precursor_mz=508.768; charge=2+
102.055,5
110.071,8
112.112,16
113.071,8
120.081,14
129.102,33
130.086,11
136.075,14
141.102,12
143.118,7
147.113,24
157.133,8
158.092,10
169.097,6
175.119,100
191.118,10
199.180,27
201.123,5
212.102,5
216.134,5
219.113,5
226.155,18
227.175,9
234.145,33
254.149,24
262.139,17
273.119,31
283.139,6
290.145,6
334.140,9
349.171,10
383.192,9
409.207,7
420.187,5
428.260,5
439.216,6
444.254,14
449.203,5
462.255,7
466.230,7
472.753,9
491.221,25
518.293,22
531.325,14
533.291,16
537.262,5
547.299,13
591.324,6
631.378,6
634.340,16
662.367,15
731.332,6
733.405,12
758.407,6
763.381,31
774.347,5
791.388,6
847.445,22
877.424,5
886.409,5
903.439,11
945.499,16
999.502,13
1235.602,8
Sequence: [Delta:H(2)C(2)]-LNETALDSK, probability 0.85; anything else, probability 0.15
Modifications: an acetaldehyde adduct on the N-terminus; Intensity explained: 33%; Measured neutral mass: 1015.521 Da
Marked peaks: 147.11 = y1 | 234.15 = y2 | 349.17 = y3 | 462.26 = y4 | 533.29 = y5 | 634.34 = y6 | 763.38 = y7 | 877.42 = y8 | 439.22 = y8++ | 254.15 = b2 | 383.19 = b3 | 129.10 = y1-H2O | 130.09 = y1-NH3 | 216.13 = y2-H2O | 466.23 = b4-H2O | 537.26 = b5-H2O | 112.11 = a1 | 226.16 = a2 | 102.06 = immonium E

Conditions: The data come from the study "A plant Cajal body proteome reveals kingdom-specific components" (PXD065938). Sample: Nicotiana benthamiana. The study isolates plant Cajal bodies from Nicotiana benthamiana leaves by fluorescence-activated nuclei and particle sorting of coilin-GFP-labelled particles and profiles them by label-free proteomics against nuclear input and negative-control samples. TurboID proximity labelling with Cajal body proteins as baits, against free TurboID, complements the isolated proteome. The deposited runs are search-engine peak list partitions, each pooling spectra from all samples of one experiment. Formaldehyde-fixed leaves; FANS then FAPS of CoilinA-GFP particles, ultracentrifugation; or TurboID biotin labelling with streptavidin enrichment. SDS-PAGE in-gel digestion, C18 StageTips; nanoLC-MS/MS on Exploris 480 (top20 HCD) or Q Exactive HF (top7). Sample conditions: material: leaf nuclear fractions and isolated Cajal bodies; extract: fluorescence-activated sorted nuclei and particles, crosslink reversed; method: label-free, Orbitrap Exploris 480, top20 HCD; pooled peak list. The peptides result from digestion with trypsin. Fragments with a clear isotope pattern were recalculated as singly charged ions.